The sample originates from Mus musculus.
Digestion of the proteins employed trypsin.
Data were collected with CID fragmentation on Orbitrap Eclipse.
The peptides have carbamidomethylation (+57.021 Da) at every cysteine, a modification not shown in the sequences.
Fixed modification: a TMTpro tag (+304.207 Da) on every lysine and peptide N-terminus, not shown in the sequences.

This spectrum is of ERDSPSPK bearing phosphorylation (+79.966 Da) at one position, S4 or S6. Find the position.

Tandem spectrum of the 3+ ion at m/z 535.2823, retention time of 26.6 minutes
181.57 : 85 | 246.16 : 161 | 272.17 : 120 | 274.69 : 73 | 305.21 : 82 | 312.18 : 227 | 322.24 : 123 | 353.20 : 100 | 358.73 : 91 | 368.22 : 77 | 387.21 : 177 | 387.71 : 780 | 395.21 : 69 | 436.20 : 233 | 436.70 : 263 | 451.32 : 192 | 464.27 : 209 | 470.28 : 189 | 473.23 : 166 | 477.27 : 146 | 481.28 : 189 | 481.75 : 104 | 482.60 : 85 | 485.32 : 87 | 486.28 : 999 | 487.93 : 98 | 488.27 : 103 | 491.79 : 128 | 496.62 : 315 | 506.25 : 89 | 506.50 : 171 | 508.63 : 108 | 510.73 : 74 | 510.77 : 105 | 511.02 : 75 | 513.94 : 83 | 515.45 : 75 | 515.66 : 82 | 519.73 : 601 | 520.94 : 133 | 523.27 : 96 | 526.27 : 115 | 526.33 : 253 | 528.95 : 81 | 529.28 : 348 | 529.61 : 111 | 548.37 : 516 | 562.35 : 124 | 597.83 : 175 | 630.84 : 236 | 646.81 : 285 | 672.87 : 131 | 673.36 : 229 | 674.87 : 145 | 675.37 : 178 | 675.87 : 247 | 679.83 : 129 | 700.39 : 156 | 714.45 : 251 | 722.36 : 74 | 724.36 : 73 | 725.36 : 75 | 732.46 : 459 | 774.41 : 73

ion(s): b4 2+ at 436.70 and y4 at 732.46 | fits: S4 | does not fit: S6. The modification sits at S4, so the peptide is ERDS[Phospho]PSPK.

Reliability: fairly confident
Fragment matches:
| m/z | ion |
|---|---|
| 274.69 | y2 2+ |
| 305.21 | cleaved tag |
| 353.20 | b3 2+ |
| 387.71 | b4-H3PO4 2+ |
| 436.70 | b4 2+ |
| 451.32 | y1 |
| 519.73 | b6-H2O 2+ |
| 529.28 | parent-H2O 3+ |
| 529.61 | parent-NH3 3+ |
| 548.37 | y2 |
| 714.45 | y4-H2O |
| 732.46 | y4 |
| 774.41 | b4-H3PO4 |